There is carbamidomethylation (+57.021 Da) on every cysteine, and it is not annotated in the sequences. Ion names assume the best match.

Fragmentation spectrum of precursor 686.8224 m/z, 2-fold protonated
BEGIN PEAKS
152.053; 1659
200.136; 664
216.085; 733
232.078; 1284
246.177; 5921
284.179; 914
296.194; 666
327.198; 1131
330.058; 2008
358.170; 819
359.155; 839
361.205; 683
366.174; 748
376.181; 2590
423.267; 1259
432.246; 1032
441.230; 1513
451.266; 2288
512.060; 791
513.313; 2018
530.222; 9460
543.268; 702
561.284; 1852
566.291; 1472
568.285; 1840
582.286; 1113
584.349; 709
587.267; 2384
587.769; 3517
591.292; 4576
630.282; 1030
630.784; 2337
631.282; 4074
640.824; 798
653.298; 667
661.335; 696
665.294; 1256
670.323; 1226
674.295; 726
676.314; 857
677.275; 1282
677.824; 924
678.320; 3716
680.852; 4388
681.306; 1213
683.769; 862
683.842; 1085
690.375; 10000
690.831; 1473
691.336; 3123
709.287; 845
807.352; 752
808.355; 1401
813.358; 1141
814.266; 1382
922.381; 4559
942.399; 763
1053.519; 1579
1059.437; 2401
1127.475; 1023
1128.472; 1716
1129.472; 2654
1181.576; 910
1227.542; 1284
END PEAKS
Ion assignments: y2 +VK at 246.177, y3 +D at 361.205, y4 +A at 432.246, y5 +E at 561.284, y6 +D at 676.314, y7 +M at 807.352, y8 +D at 922.381, y9 +H at 1059.437, y9^2 at 530.222, y11^2 +SL at 630.282, b4 at 451.266, b5 +D at 566.291, b10 at 1127.475, y5-H2O at 543.268, b3-H2O at 296.194, a4 at 423.267, precursor-H2O^2 at 677.824, int. LHD at 366.174
Match: ISLHDMDEADVK
Confidence in the match: 99%
Could also be: -
Mods: none
Elemental formula: C57H93N15O22S
Monoisotopic mass: 1371.6340 Da
Mass error: -2.8 ppm
Cleavages seen: 9 of 11
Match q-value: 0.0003
Protein match: Phage particle protein (gp47, A9J7E3)
Organism: Pseudomonas phage
Neutral mass: 1371.630 Da
Order taken from the database: S2-L3, V11-K12

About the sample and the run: The analysed material came from Pseudomonas phage LUZ19. The sample was digested using trypsin. Instrument for these spectra: impact II.